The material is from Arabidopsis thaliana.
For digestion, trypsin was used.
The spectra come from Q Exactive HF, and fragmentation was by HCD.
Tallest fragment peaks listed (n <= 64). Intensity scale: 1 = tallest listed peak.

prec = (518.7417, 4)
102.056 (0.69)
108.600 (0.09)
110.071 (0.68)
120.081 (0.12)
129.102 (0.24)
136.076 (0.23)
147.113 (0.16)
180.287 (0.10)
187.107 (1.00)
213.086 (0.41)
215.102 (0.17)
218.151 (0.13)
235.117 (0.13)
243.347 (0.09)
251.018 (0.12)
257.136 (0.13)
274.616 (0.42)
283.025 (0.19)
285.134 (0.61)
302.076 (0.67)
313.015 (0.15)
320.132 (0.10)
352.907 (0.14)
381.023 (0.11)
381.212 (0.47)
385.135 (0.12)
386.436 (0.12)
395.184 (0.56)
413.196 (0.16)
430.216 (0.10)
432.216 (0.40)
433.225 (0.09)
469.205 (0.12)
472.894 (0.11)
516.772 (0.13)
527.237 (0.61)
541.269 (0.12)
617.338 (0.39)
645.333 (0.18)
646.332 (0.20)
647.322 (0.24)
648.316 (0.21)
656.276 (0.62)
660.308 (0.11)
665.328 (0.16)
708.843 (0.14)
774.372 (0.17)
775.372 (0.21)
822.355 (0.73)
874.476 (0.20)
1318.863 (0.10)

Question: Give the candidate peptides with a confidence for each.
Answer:
1. HFQNEPDGDGTSAVHVYAK - 0.99

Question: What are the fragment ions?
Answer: immonium E = 102.056 | immonium H = 110.071 | immonium F = 120.081 | y1-18 = 129.102 | immonium Y = 136.076 | y1 = 147.113 | PD internal = 213.086 | y2 = 218.151 | a2 = 257.136 | b2 = 285.134 | b5-17^2 = 320.132 | y3 = 381.212 | PDGD internal = 385.135 | b3-18 = 395.184 | b3 = 413.196 | QNEP internal = 469.205 | y14^3 = 472.894 | y10^2 = 516.772 | b4 = 527.237 | y5 = 617.338 | b5 = 656.276 | y13^2 = 660.308 | y14^2 = 708.843 | y8 = 874.476
Probable co-eluting peptide: HPVETTLENVQER/3 at m/z 517.93, with b2 = 235.117 | y3 = 432.216 | y5 = 645.333 | b6 = 665.328 | y6 = 774.372